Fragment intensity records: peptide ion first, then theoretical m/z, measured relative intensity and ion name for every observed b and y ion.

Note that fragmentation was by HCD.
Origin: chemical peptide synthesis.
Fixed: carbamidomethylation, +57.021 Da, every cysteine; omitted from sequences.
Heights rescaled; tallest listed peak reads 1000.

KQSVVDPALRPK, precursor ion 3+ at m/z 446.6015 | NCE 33
[147.113,48] y1
[244.166,76] y2
[257.161,78] b2
[271.668,11] b5++
[292.698,12] y5++
[329.182,31] b6++
[341.224,1000] y6++
[344.193,52] b3
[377.708,22] b7++
[398.737,61] y7++
[400.267,112] y3
[443.261,431] b4
[513.351,640] y4
[541.322,6] y10++
[542.330,149] b5
[584.388,711] y5
[596.346,25] b11++
[657.357,564] b6
[681.441,897] y6
[796.468,114] y7
[825.446,20] b8
[895.536,35] y8
[994.604,9] y9

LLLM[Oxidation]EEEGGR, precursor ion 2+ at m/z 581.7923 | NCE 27
[175.119,17] y1
[227.175,672] b2
[232.140,19] y2
[289.162,113] y3
[340.259,136] b3
[412.166,165] y7++
[418.204,124] y4
[468.708,1000] y8++
[487.295,74] b4
[525.250,201] y9++
[547.247,191] y5
[616.337,22] b5
[676.290,545] y6
[745.380,14] b6
[823.325,607] y7
[874.423,10] b7
[931.444,1] b8
[936.409,672] y8
[988.466,1] b9
[1049.493,69] y9

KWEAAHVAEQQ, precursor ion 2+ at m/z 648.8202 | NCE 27
[147.076,271] y1
[275.135,186] y2
[315.182,63] b2
[362.182,69] b6++
[404.178,53] y3
[411.716,71] b7++
[444.224,66] b3
[447.235,128] b8++
[475.215,66] y4
[511.756,348] b9++
[515.261,65] b4
[574.283,48] y5
[575.786,1000] b10++
[584.773,21] y10++
[586.298,130] b5
[711.342,115] y6
[723.357,274] b6
[782.379,69] y7
[822.426,405] b7
[853.416,92] y8
[893.463,328] b8
[982.459,197] y9
[1022.505,445] b9
[1150.564,271] b10
[1168.538,242] y10

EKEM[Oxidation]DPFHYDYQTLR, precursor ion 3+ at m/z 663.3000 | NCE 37
[175.119,240] y1
[258.145,59] b2
[288.203,57] y2
[387.187,62] b3
[389.251,96] y3
[517.309,107] y4
[534.223,21] b4
[548.265,500] y8++
[597.250,7] b9++
[621.799,60] y9++
[649.250,62] b5
[654.764,8] b10++
[670.325,338] y10++
[680.373,612] y5
[727.839,48] y11++
[746.303,13] b6
[795.400,585] y6
[801.356,28] y12++
[865.878,24] y13++
[893.371,42] b7
[958.463,1000] y7
[1095.522,296] y8
[1242.590,67] y9
[1339.643,57] y10

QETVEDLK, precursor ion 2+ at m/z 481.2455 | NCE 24
[147.113,252] y1
[258.108,127] b2
[260.197,560] y2
[352.695,234] y6++
[375.224,220] y3
[504.266,1000] y4
[603.335,326] y5
[704.383,446] y6
[833.425,58] y7

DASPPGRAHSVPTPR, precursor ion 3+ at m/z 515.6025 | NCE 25
[175.119,98] y1
[187.071,219] b2
[235.640,20] y4++
[274.103,175] b3
[371.156,21] b4
[445.217,60] b9++
[470.272,163] y4
[488.733,95] b10++
[538.268,127] b11++
[569.341,40] y5
[587.826,412] y11++
[636.352,1000] y12++
[656.373,32] y6
[679.868,330] y13++
[681.331,24] b7
[889.427,41] b9

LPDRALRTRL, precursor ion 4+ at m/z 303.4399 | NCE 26
[132.102,3] y1
[288.203,4] y2
[295.863,109] y7+++
[334.205,50] y8+++
[360.553,17] b9+++
[365.240,12] y6++
[366.556,1000] y9+++
[389.251,14] y3
[443.291,4] y7++
[500.804,5] y8++

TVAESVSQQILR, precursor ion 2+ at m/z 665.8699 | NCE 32
[175.119,354] y1
[201.123,602] b2
[272.160,203] b3
[288.203,190] y2
[401.203,83] b4
[401.287,89] y3
[488.235,41] b5
[529.346,142] y4
[657.404,179] y5
[744.436,1000] y6
[802.394,33] b8
[843.505,315] y7
[930.537,748] y8
[1059.579,434] y9
[1130.616,888] y10